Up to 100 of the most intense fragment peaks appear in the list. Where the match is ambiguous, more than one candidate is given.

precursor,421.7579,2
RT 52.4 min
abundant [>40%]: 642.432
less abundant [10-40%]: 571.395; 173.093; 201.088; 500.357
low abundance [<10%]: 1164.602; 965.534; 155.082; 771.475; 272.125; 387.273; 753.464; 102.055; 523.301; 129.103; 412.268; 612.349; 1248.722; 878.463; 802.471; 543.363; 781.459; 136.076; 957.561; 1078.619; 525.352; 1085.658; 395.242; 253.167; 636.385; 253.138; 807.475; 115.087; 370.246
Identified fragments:
* 387.273 = y3 +RLV
* 500.357 = y4 +L
* 571.395 = y5 +A
* 642.432 = y6 +A
* 771.475 = y7 +E
* 201.088 = b2 +AE
* 272.125 = b3 +A
* 612.349 = b6 +ALR
* 370.246 = y3-NH3
* 753.464 = y7-H2O
* 173.093 = a2
* 412.268 = internal AALR
* 102.055 = imm E
Peptide: AEAALRLV (0.99)
Chemical formula: C37H67N11O11
Monoisotopic mass: 841.5022 Da
Mass error: -1.1 ppm
Intensity explained: 82%
Cleavages seen: 6 of 7
From protein: Proliferation-associated protein 2G4 (PA2G4, Q9UQ80)
Taxon: Homo sapiens
Observed mass: 841.501 Da
Order taken from the database: L7-V8

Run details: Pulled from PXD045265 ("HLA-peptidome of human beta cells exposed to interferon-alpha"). organism=Homo sapiens. Recorded for this sample: strain: ECN90 beta-cell line; material: pancreatic beta cells; treatment: interferon-alpha; fraction: even HPLC fractions pool. Take into account that no protease digestion was applied to these peptides. MS/MS acquired on Q Exactive HF.